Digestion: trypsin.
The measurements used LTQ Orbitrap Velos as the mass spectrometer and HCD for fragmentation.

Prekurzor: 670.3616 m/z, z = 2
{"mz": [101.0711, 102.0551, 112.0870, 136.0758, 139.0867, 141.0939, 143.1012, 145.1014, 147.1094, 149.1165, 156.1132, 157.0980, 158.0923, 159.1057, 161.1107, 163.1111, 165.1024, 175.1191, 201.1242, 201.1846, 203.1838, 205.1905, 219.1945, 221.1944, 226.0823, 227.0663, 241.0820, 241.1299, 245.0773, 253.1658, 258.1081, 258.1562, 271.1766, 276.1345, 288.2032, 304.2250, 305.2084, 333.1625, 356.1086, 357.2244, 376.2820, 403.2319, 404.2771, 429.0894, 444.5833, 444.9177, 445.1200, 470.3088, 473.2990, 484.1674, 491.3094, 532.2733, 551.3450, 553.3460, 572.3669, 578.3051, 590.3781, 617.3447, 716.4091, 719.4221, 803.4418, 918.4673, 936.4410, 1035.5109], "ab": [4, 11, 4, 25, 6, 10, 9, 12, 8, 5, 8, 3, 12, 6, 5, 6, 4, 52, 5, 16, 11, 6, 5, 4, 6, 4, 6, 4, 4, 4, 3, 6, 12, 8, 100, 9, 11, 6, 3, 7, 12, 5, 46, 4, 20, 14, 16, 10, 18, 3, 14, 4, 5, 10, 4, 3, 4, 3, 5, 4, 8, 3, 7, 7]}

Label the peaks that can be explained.
mz,ion
288.2032,y2
175.1191,y1
404.2771,b1
158.0923,y1-NH3
271.1766,y2-NH3
376.2820,a1
102.0551,immonium E
305.2084,tag ion
276.1345,FQ internal
936.4410,y7
551.3450,b2
403.2319,y3
112.0870,immonium R-NH3
245.0773,ED internal
532.2733,y4
227.0663,ED-H2O internal
101.0711,immonium Q
258.1081,QE internal

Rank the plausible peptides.
(itraq8)-VFQEEDLR
Confidence: high

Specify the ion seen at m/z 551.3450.
That peak, m/z 551.3450, is b2: the first 2 residues (VF), charge 1+.

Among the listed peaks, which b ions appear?
b1 and b2.